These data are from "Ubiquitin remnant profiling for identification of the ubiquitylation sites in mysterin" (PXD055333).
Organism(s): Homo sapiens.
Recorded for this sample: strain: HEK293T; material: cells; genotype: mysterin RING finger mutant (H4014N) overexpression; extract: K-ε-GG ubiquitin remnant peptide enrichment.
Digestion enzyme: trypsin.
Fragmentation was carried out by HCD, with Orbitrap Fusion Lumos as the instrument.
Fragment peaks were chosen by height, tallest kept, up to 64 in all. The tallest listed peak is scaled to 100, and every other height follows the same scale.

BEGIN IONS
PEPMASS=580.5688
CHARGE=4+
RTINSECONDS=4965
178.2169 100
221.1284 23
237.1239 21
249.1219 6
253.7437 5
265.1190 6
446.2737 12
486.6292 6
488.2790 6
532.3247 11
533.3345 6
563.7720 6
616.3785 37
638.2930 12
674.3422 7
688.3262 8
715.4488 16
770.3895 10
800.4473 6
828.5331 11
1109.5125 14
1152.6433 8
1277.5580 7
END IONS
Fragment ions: [(446.2737, "y3"), (616.3785, "y5"), (715.4488, "y6"), (828.5331, "y7"), (249.1219, "b2"), (1109.5125, "b9"), (638.2930, "b11-H2O²⁺"), (688.3262, "b12-NH3²⁺"), (221.1284, "a2")]
Assignment: TFYGLHQDFPSVVLVGLGK(+114.04)K (fairly confident, 90%)
Monoisotopic mass: 2318.2423 Da; Mass error: +1.6 ppm; Matched intensity: 41%; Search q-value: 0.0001; Order taken from the database: T1-F2, Y3-F9, P10-V13, G16-L17, G18-K20